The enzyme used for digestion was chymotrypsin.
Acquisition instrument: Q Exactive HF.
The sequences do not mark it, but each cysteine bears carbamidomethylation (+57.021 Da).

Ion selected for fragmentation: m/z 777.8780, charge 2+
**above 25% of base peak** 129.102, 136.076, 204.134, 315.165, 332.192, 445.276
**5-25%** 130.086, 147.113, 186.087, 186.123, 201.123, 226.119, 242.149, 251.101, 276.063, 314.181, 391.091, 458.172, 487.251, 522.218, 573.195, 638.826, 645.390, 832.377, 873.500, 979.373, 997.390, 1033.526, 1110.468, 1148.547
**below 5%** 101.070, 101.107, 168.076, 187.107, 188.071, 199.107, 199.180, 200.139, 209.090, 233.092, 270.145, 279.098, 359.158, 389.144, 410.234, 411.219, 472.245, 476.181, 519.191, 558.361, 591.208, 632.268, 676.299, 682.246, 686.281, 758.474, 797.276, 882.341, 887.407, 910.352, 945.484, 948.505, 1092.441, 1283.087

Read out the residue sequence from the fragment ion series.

The precursor, m/z 777.8780 with charge state 2+, has neutral mass 1553.741 Da.

y series, C-terminal end first, starting from the mass of water plus a proton (19.018):
y1 147.113: +128.095 = K
y2 204.134: +57.021 = G
y3 332.192: +128.058 = Q
y4 445.276: +113.084 = L/I
y5 558.361: +113.085 = L/I
y6 645.390: +87.029 = S
y7 758.474: +113.084 = L/I
y8 873.500: +115.026 = D
y9 1033.526: +160.026 = C(+57.02)
y10 1148.547: +115.021 = D
The gap from the last y ion to the whole peptide (MH+) is 406.20, which corresponds to a stretch that the mass alone does not identify

b series, N-terminal end first, starting from the mass of a proton (1.007):
b2 279.098: +278.091 = a gap (could be D + Y, or F + M, or M + M(+15.99), in either order)
b4 522.218: +243.120 = a gap (could be D + K, or G + W, or R + S, in either order)
b5 682.246: +160.028 = C(+57.02)
b6 797.276: +115.030 = D
b7 910.352: +113.076 = L/I
b8 997.390: +87.038 = S
b9 1110.468: +113.078 = L/I

From b 279.098, y 1148.547 and the neutral mass: 128.11 = K

That gives <278.091>KDCDLSLLQGK; these steps do not settle the rest. I and L are not distinguished.

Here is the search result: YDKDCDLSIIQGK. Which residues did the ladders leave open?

278.091 = YD (calculated 278.090)
Whole peptide: calculated 1553.740 Da, measured 1553.741.

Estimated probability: 0.99
Ion assignments: 147.113 is y1; 204.134 is y2; 332.192 is y3; 445.276 is y4; 558.361 is y5; 645.390 is y6; 758.474 is y7; 873.500 is y8; 1033.526 is y9; 1148.547 is y10; 638.826 is y11^2+; 279.098 is b2; 522.218 is b4; 682.246 is b5; 797.276 is b6; 910.352 is b7; 997.390 is b8; 1110.468 is b9; 129.102 is y1-18; 130.086 is y1-17; 186.123 is y2-18; 187.107 is y2-17; 314.181 is y3-18; 315.165 is y3-17; 979.373 is b8-18; 251.101 is a2; 186.087 is internal-QG; 201.123 is internal-LS; 242.149 is internal-IQ; 276.063 is internal-DC; 359.158 is internal-DKD; 391.091 is internal-DCD; 476.181 is internal-CDLS; 101.070 is imm(Q); 101.107 is imm(K); 136.076 is imm(Y)